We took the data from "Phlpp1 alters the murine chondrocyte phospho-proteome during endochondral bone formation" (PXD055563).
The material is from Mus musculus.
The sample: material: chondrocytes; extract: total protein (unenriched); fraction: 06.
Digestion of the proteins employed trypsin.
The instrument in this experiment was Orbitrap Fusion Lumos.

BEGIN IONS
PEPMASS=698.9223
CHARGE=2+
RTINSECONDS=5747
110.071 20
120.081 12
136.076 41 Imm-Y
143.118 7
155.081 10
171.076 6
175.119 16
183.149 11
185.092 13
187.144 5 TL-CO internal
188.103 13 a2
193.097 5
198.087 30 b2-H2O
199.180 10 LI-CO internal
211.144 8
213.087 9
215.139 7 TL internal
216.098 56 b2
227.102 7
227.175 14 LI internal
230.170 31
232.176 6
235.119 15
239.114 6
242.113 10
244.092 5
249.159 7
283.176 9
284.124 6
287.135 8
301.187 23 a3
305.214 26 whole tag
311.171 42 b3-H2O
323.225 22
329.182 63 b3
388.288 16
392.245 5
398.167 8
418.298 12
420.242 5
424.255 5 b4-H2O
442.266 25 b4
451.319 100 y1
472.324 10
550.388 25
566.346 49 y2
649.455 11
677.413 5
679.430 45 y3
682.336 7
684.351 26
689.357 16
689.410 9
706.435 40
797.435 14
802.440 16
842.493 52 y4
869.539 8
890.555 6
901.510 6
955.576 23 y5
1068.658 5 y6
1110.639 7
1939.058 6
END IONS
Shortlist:
1. NTLIIYLDK[TMTpro] [almost certain]
Chemical formula: C59[13C]7H110N12[15N]2O18 | Monoisotopic mass: 1395.8298 Da | Precursor mass error: +0.2 ppm | Explained intensity: 55% | Protein: Complement C3 (C3, Q2UVX4) | Residues: 1440-1448 | Species: Bos taurus | Measured neutral mass: 1395.830 Da | Order not fixed by the main ion series: N1-T2